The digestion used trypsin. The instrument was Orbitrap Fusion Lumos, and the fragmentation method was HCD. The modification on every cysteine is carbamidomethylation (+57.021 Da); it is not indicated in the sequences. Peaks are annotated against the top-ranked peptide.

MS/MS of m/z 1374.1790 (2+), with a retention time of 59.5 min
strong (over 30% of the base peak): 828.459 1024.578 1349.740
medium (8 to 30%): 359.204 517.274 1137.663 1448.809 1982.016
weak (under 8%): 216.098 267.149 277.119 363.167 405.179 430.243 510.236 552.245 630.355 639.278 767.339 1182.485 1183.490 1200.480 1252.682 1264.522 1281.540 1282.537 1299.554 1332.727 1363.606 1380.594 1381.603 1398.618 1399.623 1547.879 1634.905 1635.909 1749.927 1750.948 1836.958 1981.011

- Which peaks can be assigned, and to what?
  b2	216.098
internal-FE	277.119
y3	359.204
b3	363.167
internal-FEQ	405.179
y4	430.243
b4	510.236
y5	517.274
internal-QFFE	552.245
y6	630.355
b5	639.278
b6	767.339
y8	828.459
y10	1024.578
y11	1137.663
b11	1200.480
y12	1252.682
b12-H2O	1281.540
b12-NH3	1282.537
b12	1299.554
y13-NH3	1332.727
y13	1349.740
b13-H2O	1380.594
b13-NH3	1381.603
b13	1398.618
b13 13C	1399.623
y14	1448.809
y15	1547.879
y16	1634.905
y16 13C	1635.909
y17	1749.927
y18	1836.958
y20	1981.011
y20 13C	1982.016

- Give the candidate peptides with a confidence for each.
  SQFFEQGSSDSVVPDLPVPTISAPSR
Conf.: secure